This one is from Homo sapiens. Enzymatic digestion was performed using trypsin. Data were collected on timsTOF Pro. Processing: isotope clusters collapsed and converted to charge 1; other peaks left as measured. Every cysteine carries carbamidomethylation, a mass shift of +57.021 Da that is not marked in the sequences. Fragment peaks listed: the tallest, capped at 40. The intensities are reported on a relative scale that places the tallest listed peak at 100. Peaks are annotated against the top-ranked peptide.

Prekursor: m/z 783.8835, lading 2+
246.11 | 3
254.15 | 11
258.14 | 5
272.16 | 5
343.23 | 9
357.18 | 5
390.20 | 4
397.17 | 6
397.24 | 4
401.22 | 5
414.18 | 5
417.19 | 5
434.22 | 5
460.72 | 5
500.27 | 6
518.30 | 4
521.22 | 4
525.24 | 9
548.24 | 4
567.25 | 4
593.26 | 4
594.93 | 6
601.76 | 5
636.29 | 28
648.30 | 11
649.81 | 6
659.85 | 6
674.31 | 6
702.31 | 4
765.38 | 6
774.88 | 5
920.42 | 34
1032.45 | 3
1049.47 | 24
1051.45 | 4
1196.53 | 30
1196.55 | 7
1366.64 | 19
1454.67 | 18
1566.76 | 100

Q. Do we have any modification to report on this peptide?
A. None.

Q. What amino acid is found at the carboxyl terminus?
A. Arginine (R)

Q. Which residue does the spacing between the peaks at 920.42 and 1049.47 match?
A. A difference of 129.05 is observed; it matches glutamate (E), residue mass 129.04.

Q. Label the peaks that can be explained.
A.
434.22 → y3 +MQR
636.29 → y5 +AM
920.42 → y7 +HF
460.72 → y7²⁺
1049.47 → y8 +E
525.24 → y8²⁺
1196.53 → y9 +F
648.30 → y10²⁺ +V
1366.64 → y11 +A
272.16 → b3 +LSA
518.30 → b5 +VF
417.19 → y3-NH3
548.24 → y4-NH3
1032.45 → y8-NH3
254.15 → b3-H2O
774.88 → precursor-H2O²⁺
1566.76 → precursor
414.18 → internal-FEH

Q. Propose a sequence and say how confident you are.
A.
- LSAVFEHFAMMQR, high, 99%

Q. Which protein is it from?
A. Vitronectin (VTN, P04004), residues 298 to 310.

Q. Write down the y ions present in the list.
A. y3, y5, y7, y8, y9, y10 and y11.

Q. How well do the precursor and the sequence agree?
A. theoretical_mz=783.8814; error=+2.7 ppm.

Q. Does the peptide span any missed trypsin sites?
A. None were missed.